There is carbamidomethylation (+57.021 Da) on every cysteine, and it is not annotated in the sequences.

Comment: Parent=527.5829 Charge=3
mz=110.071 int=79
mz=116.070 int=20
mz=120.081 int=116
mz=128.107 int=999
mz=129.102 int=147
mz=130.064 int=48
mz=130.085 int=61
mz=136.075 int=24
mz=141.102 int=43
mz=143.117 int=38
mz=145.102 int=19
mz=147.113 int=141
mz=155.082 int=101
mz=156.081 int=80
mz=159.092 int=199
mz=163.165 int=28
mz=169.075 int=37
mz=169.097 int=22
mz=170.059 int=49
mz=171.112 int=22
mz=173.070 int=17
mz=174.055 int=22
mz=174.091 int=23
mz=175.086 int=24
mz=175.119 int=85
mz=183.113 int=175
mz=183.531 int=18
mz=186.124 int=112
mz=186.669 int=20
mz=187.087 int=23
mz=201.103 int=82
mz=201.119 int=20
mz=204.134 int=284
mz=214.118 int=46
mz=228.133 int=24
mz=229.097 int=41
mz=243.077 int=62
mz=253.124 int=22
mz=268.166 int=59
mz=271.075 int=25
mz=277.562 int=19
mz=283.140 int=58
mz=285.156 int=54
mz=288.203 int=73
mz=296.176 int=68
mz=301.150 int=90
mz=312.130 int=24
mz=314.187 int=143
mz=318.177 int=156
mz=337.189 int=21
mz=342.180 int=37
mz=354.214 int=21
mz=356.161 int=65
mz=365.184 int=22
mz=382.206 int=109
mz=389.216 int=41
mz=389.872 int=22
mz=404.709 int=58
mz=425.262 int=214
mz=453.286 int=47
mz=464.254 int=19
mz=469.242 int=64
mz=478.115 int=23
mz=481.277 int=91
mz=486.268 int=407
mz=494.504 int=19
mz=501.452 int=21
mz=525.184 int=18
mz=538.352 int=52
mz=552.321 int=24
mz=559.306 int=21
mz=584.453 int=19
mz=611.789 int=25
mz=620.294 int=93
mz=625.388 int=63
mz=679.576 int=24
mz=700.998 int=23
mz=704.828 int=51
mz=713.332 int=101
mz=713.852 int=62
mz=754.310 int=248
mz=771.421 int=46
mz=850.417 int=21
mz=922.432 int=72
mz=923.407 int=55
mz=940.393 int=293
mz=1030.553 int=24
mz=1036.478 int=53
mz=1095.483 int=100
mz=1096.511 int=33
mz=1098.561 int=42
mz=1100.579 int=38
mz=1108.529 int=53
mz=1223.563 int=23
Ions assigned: a1 (128.107) | y5 (486.268) | y2 (204.134) | immonium W (159.092) | y3 (318.177) | y1-H2O (129.102) | a2 (314.187) | y1 (147.113) | immonium F (120.081) | y2-H2O (186.124) | y12++ (713.332) | b8 (1095.483) | y11++ (620.294) | y6++ (301.150) | y5-NH3 (469.242) | y1-NH3 (130.085) | internal PAN (283.140) | internal PA-CO (141.102) | y4 (389.216) | b2 (342.180) | immonium Y (136.075) | internal PA (169.097)
Proposed peptides:
- (ac)-LWGDRYFDPANGK	high, 90%
Explained intensity: 48%; Backbone bonds with an ion: 8 of 12; Taxon: Homo sapiens; Order taken from the database: G3-F7

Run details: Derived from Homo sapiens. Proteins were proteolysed with trypsin. For these spectra the fragmentation method was HCD.